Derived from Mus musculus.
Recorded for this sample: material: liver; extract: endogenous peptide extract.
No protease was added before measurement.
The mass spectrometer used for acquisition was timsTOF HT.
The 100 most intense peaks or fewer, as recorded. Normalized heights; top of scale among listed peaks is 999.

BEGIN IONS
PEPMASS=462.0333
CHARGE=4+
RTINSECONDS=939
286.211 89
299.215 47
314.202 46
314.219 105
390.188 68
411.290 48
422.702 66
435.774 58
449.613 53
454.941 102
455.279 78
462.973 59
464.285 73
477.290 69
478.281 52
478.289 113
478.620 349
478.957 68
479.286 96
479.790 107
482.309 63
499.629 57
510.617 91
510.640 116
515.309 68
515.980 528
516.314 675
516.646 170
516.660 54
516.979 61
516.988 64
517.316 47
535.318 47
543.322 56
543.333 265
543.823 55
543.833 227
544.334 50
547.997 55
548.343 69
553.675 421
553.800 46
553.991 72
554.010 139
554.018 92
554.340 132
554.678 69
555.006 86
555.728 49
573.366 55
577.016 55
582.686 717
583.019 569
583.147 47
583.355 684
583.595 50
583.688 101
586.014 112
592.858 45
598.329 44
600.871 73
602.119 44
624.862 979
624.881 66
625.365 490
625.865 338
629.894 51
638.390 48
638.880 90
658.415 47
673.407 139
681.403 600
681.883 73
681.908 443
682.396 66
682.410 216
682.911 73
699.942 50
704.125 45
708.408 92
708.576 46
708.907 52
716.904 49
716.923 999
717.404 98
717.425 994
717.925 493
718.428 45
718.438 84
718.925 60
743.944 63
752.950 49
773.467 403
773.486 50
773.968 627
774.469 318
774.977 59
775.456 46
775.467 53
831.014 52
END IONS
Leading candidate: VSLLALYKGKKERPRS (confidence 0.99)
Molecular formula: C83H145N25O22; Share of listed intensity explained: 75%; Organism: Mus musculus; Residues whose order the peaks leave open: G9-E12, R13-S16
Matched peaks: 515.309 y4, 479.286 y8(2+), 543.333 y9(2+), 624.862 y10(2+), 681.403 y11(2+), 716.923 y12(2+), 478.281 y12(3+), 773.467 y13(2+), 515.980 y13(3+), 553.675 y14(3+), 582.686 y15(3+), 708.408 y12-NH3(2+), 435.774 b8-H2O(2+), 464.285 b9-H2O(2+), 314.219 internal-KGK, 479.790 y8(2+) isotope, 516.314 y13(3+) isotope, 516.646 y13(3+) 2nd isotope, 516.979 y13(3+) 3rd isotope, 543.833 y9(2+) isotope, 544.334 y9(2+) 2nd isotope, 554.010 y14(3+) isotope, 554.340 y14(3+) 2nd isotope, 554.678 y14(3+) 3rd isotope, 583.019 y15(3+) isotope, 583.355 y15(3+) 2nd isotope, 583.688 y15(3+) 3rd isotope, 625.365 y10(2+) isotope, 625.865 y10(2+) 2nd isotope, 681.908 y11(2+) isotope, 682.410 y11(2+) 2nd isotope, 682.911 y11(2+) 3rd isotope, 708.907 y12-NH3(2+) isotope, 717.425 y12(2+) isotope, 717.925 y12(2+) 2nd isotope, 718.428 y12(2+) 3rd isotope, 773.968 y13(2+) isotope, 774.469 y13(2+) 2nd isotope, 774.977 y13(2+) 3rd isotope